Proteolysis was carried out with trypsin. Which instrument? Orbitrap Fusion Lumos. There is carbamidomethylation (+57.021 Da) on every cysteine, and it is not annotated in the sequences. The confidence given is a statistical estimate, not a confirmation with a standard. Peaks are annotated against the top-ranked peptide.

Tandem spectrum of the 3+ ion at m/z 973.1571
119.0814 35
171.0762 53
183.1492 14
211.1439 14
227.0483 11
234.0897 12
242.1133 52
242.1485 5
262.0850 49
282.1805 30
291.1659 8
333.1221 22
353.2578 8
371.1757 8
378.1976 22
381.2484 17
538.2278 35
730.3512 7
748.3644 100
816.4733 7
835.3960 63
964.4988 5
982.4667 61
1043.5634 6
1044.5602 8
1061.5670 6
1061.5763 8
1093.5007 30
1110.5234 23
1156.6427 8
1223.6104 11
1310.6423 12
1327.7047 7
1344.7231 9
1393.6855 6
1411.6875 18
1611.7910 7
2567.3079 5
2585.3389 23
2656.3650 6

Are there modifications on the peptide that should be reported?
No, none.

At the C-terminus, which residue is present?
K = lysine.

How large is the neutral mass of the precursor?
From (m/z − 1.00728) × 3 we get 2916.449 Da.

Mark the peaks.
internal PL-CO at 183.15 | internal PL at 211.14 | a2 at 234.09 | internal LQ at 242.15 | b2 at 262.09 | internal APL at 282.18 | y3 at 291.17 | b3 at 333.12 | internal PLC at 371.18 | y4 at 378.20 | internal PLAV at 381.25 | y5 at 538.23 | y7-H2O at 730.35 | y7 at 748.36 | y8 at 835.40 | y9 at 982.47 | y10-NH3 at 1093.50 | y10 at 1110.52 | y11 at 1223.61 | y12 at 1310.64 | b14 at 1393.69 | y13 at 1411.69 | y15 at 1611.79 | y25-H2O at 2567.31 | y25 at 2585.34 | y26 at 2656.37

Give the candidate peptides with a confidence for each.
TCAPLAVLQGHSASITSLQFSPLCSGSK
Match probability: 0.99
Next best: nothing close

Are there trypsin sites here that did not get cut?
Count: 0.

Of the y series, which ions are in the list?
y3, y4, y5, y7, y8, y9, y10, y11, y12, y13, y15, y25 and y26.

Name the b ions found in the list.
b2, b3 and b14.